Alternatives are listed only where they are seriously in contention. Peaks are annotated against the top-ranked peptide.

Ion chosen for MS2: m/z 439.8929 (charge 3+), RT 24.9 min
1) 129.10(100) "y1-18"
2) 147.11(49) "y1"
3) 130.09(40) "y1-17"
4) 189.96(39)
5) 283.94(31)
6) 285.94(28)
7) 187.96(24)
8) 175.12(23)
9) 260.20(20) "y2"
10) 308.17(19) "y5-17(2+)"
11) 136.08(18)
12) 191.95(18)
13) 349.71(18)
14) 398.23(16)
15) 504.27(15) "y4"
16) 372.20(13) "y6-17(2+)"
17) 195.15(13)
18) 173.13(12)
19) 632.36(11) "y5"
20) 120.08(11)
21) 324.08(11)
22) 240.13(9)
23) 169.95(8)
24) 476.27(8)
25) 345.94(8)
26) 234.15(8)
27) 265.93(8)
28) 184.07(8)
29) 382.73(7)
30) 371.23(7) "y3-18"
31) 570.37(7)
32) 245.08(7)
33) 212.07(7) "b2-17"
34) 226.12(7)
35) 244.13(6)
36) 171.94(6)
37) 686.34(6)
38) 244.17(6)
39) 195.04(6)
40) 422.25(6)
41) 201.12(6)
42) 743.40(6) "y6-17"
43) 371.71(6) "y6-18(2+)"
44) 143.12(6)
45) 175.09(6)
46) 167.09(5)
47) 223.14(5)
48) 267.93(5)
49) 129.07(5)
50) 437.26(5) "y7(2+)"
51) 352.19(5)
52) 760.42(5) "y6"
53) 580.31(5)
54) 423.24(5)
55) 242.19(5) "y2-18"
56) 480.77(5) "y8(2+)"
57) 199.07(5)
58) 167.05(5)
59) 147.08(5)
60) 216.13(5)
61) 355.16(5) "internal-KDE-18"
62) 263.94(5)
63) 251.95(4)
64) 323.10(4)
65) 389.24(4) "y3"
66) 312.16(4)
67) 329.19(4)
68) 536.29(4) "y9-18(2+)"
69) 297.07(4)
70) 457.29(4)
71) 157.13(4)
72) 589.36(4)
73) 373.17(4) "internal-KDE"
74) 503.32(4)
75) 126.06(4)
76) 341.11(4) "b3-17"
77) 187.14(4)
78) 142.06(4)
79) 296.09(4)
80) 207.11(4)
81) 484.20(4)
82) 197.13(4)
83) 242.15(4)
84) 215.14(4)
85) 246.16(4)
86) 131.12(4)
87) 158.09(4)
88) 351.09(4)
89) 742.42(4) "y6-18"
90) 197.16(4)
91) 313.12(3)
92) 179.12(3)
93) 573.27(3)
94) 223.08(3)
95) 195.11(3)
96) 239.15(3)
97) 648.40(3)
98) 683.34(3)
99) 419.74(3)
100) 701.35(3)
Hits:
1) NNESLQKDEIK	firm
Formula: C54H92N16O22
Bond coverage: 8 of 10
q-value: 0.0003
From protein: TIGR03545 family protein (TDE_1580, Q73MC9)
Organism: Treponema denticola
Neutral mass: 1316.657 Da
Order taken from the database: N1-E3

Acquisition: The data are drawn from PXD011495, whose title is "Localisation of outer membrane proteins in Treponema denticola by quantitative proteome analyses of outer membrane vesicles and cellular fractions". Material from Treponema denticola ATCC 35405 was analysed. Proteins were subjected to digestion with trypsin. Analysis was carried out on Q Exactive.